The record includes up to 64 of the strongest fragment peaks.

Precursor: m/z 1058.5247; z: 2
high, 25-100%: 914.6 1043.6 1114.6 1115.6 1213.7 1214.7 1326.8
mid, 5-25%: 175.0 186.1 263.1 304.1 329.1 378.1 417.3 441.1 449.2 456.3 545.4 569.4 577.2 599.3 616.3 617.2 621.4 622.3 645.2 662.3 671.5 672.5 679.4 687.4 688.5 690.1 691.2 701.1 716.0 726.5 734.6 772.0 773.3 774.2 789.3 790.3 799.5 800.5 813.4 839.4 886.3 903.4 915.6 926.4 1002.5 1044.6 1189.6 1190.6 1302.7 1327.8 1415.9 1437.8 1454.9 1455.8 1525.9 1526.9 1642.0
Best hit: NVDM[+15.9949]DAQLVAENIAAQLER
Match probability: 0.99
PTMs: oxidation on M4
Monoisotopic mass: 2115.0266 Da
Precursor error: +3.9 ppm
Share of listed intensity explained: 71%
Backbone bonds with an ion: 15 of 18
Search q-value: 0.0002
Order taken from the database: N1-D3, M4-D5
Assignments: 175.0: y1+, 186.1: a2+, 304.1: y2+, 329.1: b3+, 417.3: y3+, 545.4: y4+, 599.3: y5-NH3+, 616.3: y5+, 645.2: b6-NH3+, 662.3: b6+, 687.4: y6+, 688.5: y6+ iso1, 773.3: b7-NH3+, 790.3: b7+, 800.5: y7+, 886.3: b8-NH3+, 903.4: b8+, 914.6: y8+, 915.6: y8+ iso1, 1002.5: b9+, 1043.6: y9+, 1044.6: y9+ iso1, 1114.6: y10+, 1115.6: y10+ iso1, 1213.7: y11+, 1214.7: y11+ iso1, 1326.8: y12+, 1327.8: y12+ iso1, 1437.8: y13-NH3+, 1454.9: y13+, 1455.8: y13+ iso1, 1525.9: y14+, 1526.9: y14+ iso1

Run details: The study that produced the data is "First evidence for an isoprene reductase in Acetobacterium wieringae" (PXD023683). Experimental condition: organism: enrichment culture (Acetobacterium wieringae and Comamonas sp.); material: cells; medium: H2/bicarbonate minimal medium; treatment: no isoprene; time: 10 days. Proteins were cut into peptides with trypsin. Precursors were fragmented using HCD; instrument: Orbitrap Fusion Lumos. The fragment scans are low resolution (about ±0.5 m/z).